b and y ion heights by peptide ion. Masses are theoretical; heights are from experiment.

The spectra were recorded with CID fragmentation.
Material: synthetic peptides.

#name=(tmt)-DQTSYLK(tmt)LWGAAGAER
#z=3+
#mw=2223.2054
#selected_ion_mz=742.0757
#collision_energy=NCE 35
(287.651, 4) (y6^2)
(304.162, 2) (y2)
(345.197, 17) (b1)
(375.199, 2) (y3)
(409.201, 5) (y8^2)
(432.220, 7) (y4)
(473.256, 9) (b2)
(503.257, 9) (y5)
(574.303, 13) (b3)
(631.316, 47) (y7)
(644.372, 23) (y10^2)
(647.874, 100) (b7^2)
(661.335, 11) (b4)
(700.914, 14) (y11^2)
(704.416, 75) (b8^2)
(782.446, 12) (y12^2)
(797.456, 38) (b9^2)
(817.395, 49) (y8)
(824.399, 12) (b5)
(825.962, 49) (y13^2)
(861.485, 34) (b11^2)
(876.486, 24) (y14^2)
(897.004, 29) (b12^2)
(925.514, 35) (b13^2)
(930.479, 25) (y9)
(937.483, 15) (b6)
(940.515, 46) (y15^2)
(961.033, 24) (b14^2)
(1025.554, 78) (b15^2)
(1287.737, 3) (y10)
(1294.741, 1) (b7)
(1407.825, 2) (b8)
//

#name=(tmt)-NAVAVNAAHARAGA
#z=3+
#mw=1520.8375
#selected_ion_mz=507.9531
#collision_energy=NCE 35
(291.659, 24) (y6^2)
(327.178, 18) (y7^2)
(344.213, 6) (b1)
(362.696, 10) (y8^2)
(415.250, 13) (b2)
(419.718, 36) (y9^2)
(445.252, 25) (y5)
(469.252, 34) (y10^2)
(514.319, 23) (b3)
(539.304, 15) (b9^2)
(582.311, 78) (y6)
(585.356, 100) (b4)
(653.348, 60) (y7)
(684.424, 45) (b5)
(716.902, 4) (b13^2)
(724.385, 26) (y8)
(798.467, 11) (b6)
(838.428, 23) (y9)
(869.504, 6) (b7)
(937.496, 1) (y10)
(940.541, 9) (b8)
//

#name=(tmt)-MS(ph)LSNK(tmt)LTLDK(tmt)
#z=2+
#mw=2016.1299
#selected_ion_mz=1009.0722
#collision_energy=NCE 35
(361.211, 4) (b1)
(376.276, 92) (y1)
(491.303, 13) (y2)
(528.209, 5) (b2)
(588.392, 3) (y6^2)
(600.317, 2) (b6^2)
(604.387, 11) (y3)
(641.293, 3) (b3)
(645.413, 3) (y7^2)
(656.859, 100) (b7^2)
(688.929, 6) (y8^2)
(705.434, 18) (y4)
(728.325, 1) (b4)
(745.471, 10) (y9^2)
(763.924, 11) (b9^2)
(818.518, 20) (y5)
(821.438, 94) (b10^2)
(828.971, 13) (y10^2)
(842.368, 4) (b5)
(1175.776, 10) (y6)
(1199.626, 4) (b6)
(1289.819, 8) (y7)
(1312.710, 5) (b7)
(1376.851, 12) (y8)
(1413.758, 1) (b8)
(1489.935, 15) (y9)
(1526.842, 5) (b9)
(1641.869, 36) (b10)
//

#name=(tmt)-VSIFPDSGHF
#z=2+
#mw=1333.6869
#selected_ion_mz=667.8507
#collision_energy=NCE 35
(303.145, 18) (y2)
(329.239, 8) (b1)
(360.167, 6) (y3)
(403.677, 1) (y7^2)
(416.271, 10) (b2)
(447.199, 39) (y4)
(503.735, 2) (y9^2)
(529.355, 51) (b3)
(562.226, 15) (y5)
(585.311, 100) (b9^2)
(659.278, 54) (y6)
(676.423, 51) (b4)
(773.476, 4) (b5)
(806.347, 8) (y7)
(888.503, 98) (b6)
(919.431, 2) (y8)
(975.535, 19) (b7)
(1006.463, 9) (y9)
(1032.556, 85) (b8)
//

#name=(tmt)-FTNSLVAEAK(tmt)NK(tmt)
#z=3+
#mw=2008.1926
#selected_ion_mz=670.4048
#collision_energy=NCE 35
(376.276, 22) (y1)
(377.239, 22) (b1)
(424.292, 16) (y3^2)
(459.810, 100) (y4^2)
(478.286, 16) (b2)
(490.319, 41) (y2)
(524.332, 22) (y5^2)
(559.850, 50) (y6^2)
(592.329, 19) (b3)
(609.385, 38) (y7^2)
(665.927, 12) (y8^2)
(679.361, 19) (b4)
(709.443, 78) (y9^2)
(760.448, 59) (b10^2)
(766.464, 34) (y10^2)
(792.445, 44) (b5)
(816.988, 47) (y11^2)
(817.469, 72) (b11^2)
(847.577, 22) (y3)
(891.514, 50) (b6)
(918.614, 66) (y4)
(962.551, 22) (b7)
(1047.656, 9) (y5)
(1091.593, 31) (b8)
(1118.693, 9) (y6)
(1162.631, 3) (b9)
(1217.762, 6) (y7)
//

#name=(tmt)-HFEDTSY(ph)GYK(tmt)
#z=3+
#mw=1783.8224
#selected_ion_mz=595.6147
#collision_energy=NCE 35
(257.652, 1) (b2^2)
(322.174, 4) (b3^2)
(367.229, 8) (b1)
(376.276, 100) (y1)
(379.687, 19) (b4^2)
(420.199, 4) (y4^2)
(430.211, 27) (b5^2)
(463.715, 55) (y5^2)
(473.727, 14) (b6^2)
(514.298, 33) (b2)
(539.339, 49) (y2)
(571.752, 11) (y7^2)
(596.361, 6) (y3)
(623.753, 64) (b8^2)
(636.273, 2) (y8^2)
(643.340, 22) (b3)
(705.284, 10) (b9^2)
(709.808, 3) (y9^2)
(758.367, 24) (b4)
(839.390, 39) (y4)
(859.415, 35) (b5)
(926.422, 8) (y5)
(946.447, 5) (b6)
(1027.470, 1) (y6)
(1246.498, 3) (b8)
//

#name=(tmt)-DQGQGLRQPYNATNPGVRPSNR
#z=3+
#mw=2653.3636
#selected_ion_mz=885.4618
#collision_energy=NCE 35
(345.197, 23) (b1)
(441.749, 10) (y8^2)
(473.247, 23) (y4)
(492.775, 10) (b7^2)
(530.277, 3) (b3)
(549.294, 3) (y10^2)
(556.804, 6) (b8^2)
(584.813, 6) (y11^2)
(658.336, 10) (b4)
(686.862, 3) (b10^2)
(715.357, 10) (b5)
(728.416, 13) (y6)
(743.884, 16) (b11^2)
(771.892, 81) (y14^2)
(779.402, 13) (b12^2)
(828.441, 100) (b6)
(829.926, 13) (b13^2)
(835.922, 16) (y15^2)
(886.948, 6) (b14^2)
(935.474, 3) (b15^2)
(963.985, 6) (b16^2)
(984.542, 10) (b7)
(999.025, 3) (y18^2)
(1013.519, 16) (b17^2)
(1091.565, 32) (y20^2)
(1112.601, 3) (b8)
(1140.096, 3) (b19^2)
(1155.594, 39) (y21^2)
(1183.612, 3) (b20^2)
(1240.633, 55) (b21^2)
(1772.888, 3) (b14)
//

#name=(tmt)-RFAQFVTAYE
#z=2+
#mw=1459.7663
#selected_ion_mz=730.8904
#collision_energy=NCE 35
(311.124, 10) (y2)
(386.271, 2) (b1)
(440.256, 9) (b5^2)
(483.209, 2) (y4)
(489.790, 19) (b6^2)
(540.314, 44) (b7^2)
(575.832, 100) (b8^2)
(582.277, 2) (y5)
(604.377, 3) (b3)
(657.364, 58) (b9^2)
(879.504, 7) (b5)
(978.572, 15) (b6)
(1079.620, 6) (b7)
(1150.657, 20) (b8)
(1313.720, 2) (b9)
//